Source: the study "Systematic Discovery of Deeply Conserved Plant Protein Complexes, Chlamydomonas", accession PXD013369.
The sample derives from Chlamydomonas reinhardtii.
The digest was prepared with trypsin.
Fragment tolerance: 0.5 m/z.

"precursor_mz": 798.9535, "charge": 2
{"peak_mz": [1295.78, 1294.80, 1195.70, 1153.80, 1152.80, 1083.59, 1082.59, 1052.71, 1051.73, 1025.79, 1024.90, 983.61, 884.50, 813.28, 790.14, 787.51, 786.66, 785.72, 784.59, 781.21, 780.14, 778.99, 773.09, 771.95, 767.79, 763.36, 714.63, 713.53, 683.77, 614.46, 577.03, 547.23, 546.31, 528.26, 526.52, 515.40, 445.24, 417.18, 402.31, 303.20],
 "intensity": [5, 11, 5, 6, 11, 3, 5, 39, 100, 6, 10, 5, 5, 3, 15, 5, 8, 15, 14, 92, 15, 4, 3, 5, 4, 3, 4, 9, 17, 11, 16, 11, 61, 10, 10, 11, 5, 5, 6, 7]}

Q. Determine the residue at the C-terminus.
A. Arginine (R)

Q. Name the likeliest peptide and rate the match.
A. (-17.03)-QYGLTPGLAVVLVGAR (confidence 99%)

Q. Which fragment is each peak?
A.
* 1051.73 = y11
* 546.31 = b5
* 1052.71 = y11 isotope
* 577.03 = y12(2+)
* 790.14 = prec-H2O(2+)
* 784.59 = y8
* 1152.80 = y12
* 515.40 = y5
* 547.23 = b5 isotope
* 614.46 = y6
* 1294.80 = b13
* 526.52 = y11(2+)
* 528.26 = b5-H2O
* 713.53 = y7
* 303.20 = y3
* 1153.80 = y12 isotope
* 402.31 = y4
* 1082.59 = b11
* 1295.78 = b13 isotope
* 983.61 = b10
* 884.50 = b9
* 417.18 = a4
* 1195.70 = b12
* 445.24 = b4
* 714.63 = y7 isotope
* 1083.59 = b11 isotope

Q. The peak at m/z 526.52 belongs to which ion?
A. The ion y11(2+) gives the peak at m/z 526.52; it corresponds to the last 11 residues (PGLAVVLVGAR), charge 2+.